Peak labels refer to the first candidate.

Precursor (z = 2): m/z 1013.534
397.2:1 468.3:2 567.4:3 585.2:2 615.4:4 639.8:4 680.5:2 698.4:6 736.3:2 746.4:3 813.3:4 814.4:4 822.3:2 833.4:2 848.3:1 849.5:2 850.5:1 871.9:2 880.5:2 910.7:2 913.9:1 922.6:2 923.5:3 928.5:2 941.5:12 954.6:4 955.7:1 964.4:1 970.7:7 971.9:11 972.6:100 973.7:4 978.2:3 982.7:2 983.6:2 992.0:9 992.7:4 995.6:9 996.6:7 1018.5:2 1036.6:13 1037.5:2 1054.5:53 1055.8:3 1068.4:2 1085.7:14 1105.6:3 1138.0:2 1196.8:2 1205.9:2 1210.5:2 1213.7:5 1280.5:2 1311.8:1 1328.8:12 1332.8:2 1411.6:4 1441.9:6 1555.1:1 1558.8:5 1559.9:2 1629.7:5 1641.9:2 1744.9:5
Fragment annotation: {"y(3)+": 397.2, "y(4)+": 468.3, "b(6)-H2O+": 567.4, "b(6)+": 585.2, "y(5)+": 615.4, "b(7)+": 698.4, "y(6)+": 746.4, "b(8)+": 813.3, "y(15)++": 871.9, "b(9)-H2O+": 923.5, "b(9)+": 941.5, "y(8)-H2O+": 954.6, "y(8)-H2O+ 13C": 955.7, "y(8)+": 972.6, "y(8)+ 13C": 973.7, "y(17)++": 978.2, "b(10)-H2O+": 1036.6, "b(10)+": 1054.5, "y(9)+": 1085.7, "y(10)+": 1213.7, "y(11)+": 1328.8, "b(13)+": 1411.6, "b(14)+": 1558.8, "b(14)+ 13C": 1559.9, "b(15)+": 1629.7, "b(16)+": 1744.9}
Candidates:
  AVITSLLDQIPEMFADTR[Label:13C(6)]	0.99
Modified residues: a heavy SILAC label on R18
Formula: C83[13C]6H146N22O29S
Calculated monoisotopic mass: 2025.0548 Da
Explained intensity: 71%
Source protein: SEC24 homolog C, COPII coat complex component (Sec24c, G3X972)
Species: Mus musculus
Measured neutral mass: 2025.053 Da
Residues the ladder does not order: V2-I3, T4-L6, P11-E12, T17-R18

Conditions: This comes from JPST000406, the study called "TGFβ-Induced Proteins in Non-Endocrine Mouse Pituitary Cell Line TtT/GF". The sample was sourced from Mus musculus. Recorded for this sample: strain: TtT/GF; material: cultured cells; silac mix: vehicle (light) and TGFβ (heavy); fraction: fraction 2. Protease for the digest: trypsin. Recorded on LTQ Orbitrap. Fragments were measured at unit resolution, so match them within 0.5 m/z.